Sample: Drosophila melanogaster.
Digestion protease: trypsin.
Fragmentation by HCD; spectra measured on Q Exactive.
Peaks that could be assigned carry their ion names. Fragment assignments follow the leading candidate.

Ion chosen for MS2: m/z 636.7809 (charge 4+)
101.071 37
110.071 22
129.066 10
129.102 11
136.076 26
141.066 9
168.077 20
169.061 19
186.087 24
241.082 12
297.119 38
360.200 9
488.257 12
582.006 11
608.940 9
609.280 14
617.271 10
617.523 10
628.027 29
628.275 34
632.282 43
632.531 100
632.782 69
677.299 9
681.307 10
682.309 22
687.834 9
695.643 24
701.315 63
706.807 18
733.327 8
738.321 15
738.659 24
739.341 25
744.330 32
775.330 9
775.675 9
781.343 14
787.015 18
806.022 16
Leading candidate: unknown